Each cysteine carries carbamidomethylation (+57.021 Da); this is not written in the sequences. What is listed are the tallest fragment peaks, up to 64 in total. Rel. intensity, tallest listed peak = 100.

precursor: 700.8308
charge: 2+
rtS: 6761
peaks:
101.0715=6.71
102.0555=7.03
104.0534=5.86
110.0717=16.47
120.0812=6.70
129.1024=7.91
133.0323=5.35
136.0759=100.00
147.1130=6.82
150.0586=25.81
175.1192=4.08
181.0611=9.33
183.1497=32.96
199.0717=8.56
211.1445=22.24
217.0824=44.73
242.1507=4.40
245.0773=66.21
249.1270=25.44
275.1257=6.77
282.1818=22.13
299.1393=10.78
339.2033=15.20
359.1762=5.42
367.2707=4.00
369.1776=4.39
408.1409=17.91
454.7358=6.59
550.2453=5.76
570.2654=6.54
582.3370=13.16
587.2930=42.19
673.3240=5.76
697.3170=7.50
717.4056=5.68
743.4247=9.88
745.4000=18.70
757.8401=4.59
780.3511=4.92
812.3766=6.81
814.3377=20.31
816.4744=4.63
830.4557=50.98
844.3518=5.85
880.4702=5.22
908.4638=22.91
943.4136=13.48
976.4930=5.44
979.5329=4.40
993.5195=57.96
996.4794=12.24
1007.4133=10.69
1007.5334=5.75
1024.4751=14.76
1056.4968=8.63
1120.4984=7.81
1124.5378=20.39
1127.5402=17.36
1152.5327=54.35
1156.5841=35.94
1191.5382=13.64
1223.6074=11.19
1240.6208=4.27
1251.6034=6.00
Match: DEYYSRPLQVM (99%)
Chemical formula: C62H93N15O20S; Theoretical neutral mass: 1399.6442 Da; From protein: Cystatin-D (CST5, P28325); Location: 62-72; Organism: Homo sapiens; Order taken from the database: D1-E2, P7-L8
Peak assignments: 101.0715 -> imm Q, 102.0555 -> imm E, 104.0534 -> imm M, 136.0759 -> imm Y, 150.0586 -> y1, 183.1497 -> PL-CO internal, 211.1445 -> PL internal, 217.0824 -> a2, 242.1507 -> LQ internal, 245.0773 -> b2, 249.1270 -> y2, 339.2033 -> PLQ internal, 359.1762 -> y3-H2O, 408.1409 -> b3, 570.2654 -> YYSR internal, 743.4247 -> y6, 814.3377 -> b6, 830.4557 -> y7, 976.4930 -> y8-NH3, 993.5195 -> y8, 996.4794 -> a8, 1024.4751 -> b8, 1124.5378 -> a9, 1152.5327 -> b9, 1156.5841 -> y9, 1223.6074 -> a10, 1251.6034 -> b10

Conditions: Organism: Homo sapiens. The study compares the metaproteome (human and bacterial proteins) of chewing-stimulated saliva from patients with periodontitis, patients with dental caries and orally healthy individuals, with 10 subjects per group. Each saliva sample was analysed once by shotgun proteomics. Recorded for this sample: material: stimulated saliva; extract: LysC and trypsin digest; method: nano-LC C18 reversed phase, Q Exactive HF, top12 DDA HCD. The spectra were recorded with HCD fragmentation.